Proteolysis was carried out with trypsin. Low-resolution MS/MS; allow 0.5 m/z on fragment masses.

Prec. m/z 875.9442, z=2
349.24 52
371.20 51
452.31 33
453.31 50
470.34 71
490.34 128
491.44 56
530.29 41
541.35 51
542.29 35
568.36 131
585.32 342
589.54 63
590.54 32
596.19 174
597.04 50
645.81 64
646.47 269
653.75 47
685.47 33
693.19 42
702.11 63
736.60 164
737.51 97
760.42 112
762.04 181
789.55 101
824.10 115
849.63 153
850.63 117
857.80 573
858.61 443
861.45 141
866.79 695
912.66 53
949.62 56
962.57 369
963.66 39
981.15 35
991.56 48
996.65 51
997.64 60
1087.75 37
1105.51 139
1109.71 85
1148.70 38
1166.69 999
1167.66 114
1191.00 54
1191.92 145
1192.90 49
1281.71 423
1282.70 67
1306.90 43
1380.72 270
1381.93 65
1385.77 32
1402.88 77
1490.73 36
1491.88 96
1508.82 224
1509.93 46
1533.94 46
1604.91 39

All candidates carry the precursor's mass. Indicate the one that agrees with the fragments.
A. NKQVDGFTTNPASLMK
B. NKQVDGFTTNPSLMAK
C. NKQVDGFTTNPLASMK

NKQVDGFTTNPSLMAK, choice B.

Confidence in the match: very high
Fragment ions: 349.24 (y3+), 371.20 (b3+), 452.31 (b4-H2O+), 453.31 (b4-NH3+), 470.34 (b4+), 568.36 (b5-NH3+), 585.32 (b5+), 646.47 (y6+), 760.42 (y7+), 789.55 (b7+), 861.45 (y8+), 866.79 (precursor-H2O++), 962.57 (y9+), 963.66 (y9+ isotope), 991.56 (b9+), 1105.51 (b10+), 1109.71 (y10+), 1148.70 (y11-H2O+), 1166.69 (y11+), 1167.66 (y11+ isotope), 1281.71 (y12+), 1282.70 (y12+ isotope), 1380.72 (y13+), 1385.77 (b13-NH3+), 1402.88 (b13+), 1490.73 (y14-H2O+), 1491.88 (y14-NH3+), 1508.82 (y14+), 1509.93 (y14+ isotope), 1533.94 (b14+), 1604.91 (b15+)